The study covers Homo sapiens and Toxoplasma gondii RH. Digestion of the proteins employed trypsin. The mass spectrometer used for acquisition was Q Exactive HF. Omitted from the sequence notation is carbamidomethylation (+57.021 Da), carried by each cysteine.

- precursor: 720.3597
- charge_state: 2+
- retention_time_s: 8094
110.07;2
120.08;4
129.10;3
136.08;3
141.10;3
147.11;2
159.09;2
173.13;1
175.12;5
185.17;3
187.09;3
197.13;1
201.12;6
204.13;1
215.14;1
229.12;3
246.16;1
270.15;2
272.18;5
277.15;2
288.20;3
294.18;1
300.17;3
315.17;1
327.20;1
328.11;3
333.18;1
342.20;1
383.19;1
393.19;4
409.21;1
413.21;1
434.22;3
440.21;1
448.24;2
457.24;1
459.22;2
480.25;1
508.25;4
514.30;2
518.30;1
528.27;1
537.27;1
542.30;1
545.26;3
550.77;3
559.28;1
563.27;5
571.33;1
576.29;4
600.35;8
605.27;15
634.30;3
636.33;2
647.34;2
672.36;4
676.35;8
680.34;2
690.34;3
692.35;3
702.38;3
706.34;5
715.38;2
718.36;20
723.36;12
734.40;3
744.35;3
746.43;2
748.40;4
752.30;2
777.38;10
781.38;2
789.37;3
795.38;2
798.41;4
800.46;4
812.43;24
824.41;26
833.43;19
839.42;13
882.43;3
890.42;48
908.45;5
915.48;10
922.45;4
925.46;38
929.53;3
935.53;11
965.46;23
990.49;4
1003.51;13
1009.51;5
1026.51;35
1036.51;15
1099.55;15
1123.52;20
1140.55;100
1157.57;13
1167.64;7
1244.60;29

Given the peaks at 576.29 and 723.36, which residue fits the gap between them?
The peaks are 147.07 apart, matching phenylalanine (F) with residue mass 147.07.

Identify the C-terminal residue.
R = arginine.

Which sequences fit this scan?
LWNTTTFQCLR
Est. probability: 99%
Close rivals: none

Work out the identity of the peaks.
120.08: imm F, 159.09: imm W, 175.12: y1, 272.18: a2, 288.20: y2, 300.17: b2, 448.24: y3, 576.29: y4, 706.34: y5-NH3, 723.36: y5, 824.41: y6, 925.46: y7, 1026.51: y8, 1123.52: y9-NH3, 1140.55: y9

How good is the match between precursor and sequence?
Computed m/z 720.3586, giving +1.5 ppm error.